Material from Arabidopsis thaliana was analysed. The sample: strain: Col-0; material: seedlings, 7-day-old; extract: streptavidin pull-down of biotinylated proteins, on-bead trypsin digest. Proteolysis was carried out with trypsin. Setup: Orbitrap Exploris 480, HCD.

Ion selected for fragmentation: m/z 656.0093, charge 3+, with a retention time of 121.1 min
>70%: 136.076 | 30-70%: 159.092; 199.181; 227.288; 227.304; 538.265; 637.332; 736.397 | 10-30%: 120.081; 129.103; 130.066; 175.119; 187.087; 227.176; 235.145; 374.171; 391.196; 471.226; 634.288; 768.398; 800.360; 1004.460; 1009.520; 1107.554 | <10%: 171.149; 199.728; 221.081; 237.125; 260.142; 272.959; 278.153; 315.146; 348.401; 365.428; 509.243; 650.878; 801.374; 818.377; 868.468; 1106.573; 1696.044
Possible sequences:
1. LLPPEFYPSWVVFSER (very high)
Modified residues: none | Formula: C97H136N20O24 | Mass error: +1.2 ppm | Cleavages seen: 8 of 15 | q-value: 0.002 | Measured neutral mass: 1965.006 Da
Marked peaks: 120.08 -> immonium F, 136.08 -> immonium Y, 159.09 -> immonium W, 175.12 -> y1, 199.18 -> a2, 227.18 -> b2, 374.17 -> y3-NH3, 391.20 -> y3, 471.23 -> internal PPEF, 538.27 -> y4, 634.29 -> internal PPEFY, 637.33 -> y5, 736.40 -> y6, 1009.52 -> y8, 1106.57 -> y9